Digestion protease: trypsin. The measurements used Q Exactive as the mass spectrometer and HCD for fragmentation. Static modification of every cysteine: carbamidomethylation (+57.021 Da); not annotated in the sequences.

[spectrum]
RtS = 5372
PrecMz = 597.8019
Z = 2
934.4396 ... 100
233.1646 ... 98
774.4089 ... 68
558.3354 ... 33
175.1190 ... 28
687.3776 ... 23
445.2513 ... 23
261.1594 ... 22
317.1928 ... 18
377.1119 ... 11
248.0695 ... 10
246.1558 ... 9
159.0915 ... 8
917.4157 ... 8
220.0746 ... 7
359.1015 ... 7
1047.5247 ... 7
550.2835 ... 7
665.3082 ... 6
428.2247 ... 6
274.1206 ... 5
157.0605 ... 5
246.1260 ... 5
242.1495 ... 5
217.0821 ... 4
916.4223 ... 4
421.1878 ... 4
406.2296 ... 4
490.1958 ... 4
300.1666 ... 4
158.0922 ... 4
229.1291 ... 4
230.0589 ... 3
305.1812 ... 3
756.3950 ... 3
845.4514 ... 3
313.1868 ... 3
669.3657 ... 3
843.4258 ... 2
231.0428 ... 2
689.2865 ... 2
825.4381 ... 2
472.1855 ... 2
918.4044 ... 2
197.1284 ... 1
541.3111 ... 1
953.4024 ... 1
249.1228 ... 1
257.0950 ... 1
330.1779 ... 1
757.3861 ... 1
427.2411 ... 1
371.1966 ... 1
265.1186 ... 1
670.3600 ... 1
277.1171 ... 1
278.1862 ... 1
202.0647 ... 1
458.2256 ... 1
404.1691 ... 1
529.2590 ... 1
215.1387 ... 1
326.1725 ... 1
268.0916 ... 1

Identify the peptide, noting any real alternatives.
{"FLCSELQAAR": 0.99}

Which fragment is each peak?
  175.1190 y1
  246.1558 y2
  317.1928 y3
  445.2513 y4
  558.3354 y5
  687.3776 y6
  774.4089 y7
  934.4396 y8
  1047.5247 y9
  261.1594 b2
  421.1878 b3
  158.0922 y1-NH3
  229.1291 y2-NH3
  300.1666 y3-NH3
  427.2411 y4-H2O
  428.2247 y4-NH3
  541.3111 y5-NH3
  669.3657 y6-H2O
  756.3950 y7-H2O
  757.3861 y7-NH3
  916.4223 y8-H2O
  917.4157 y8-NH3
  233.1646 a2
  217.0821 int. SE
  220.0746 int. CS-CO
  230.0589 int. CS-H2O
  242.1495 int. LQ
  246.1260 int. LC-CO
  248.0695 int. CS
  274.1206 int. LC
  313.1868 int. LQA
  359.1015 int. CSE-H2O
  377.1119 int. CSE
  458.2256 int. SELQ
  490.1958 int. LCSE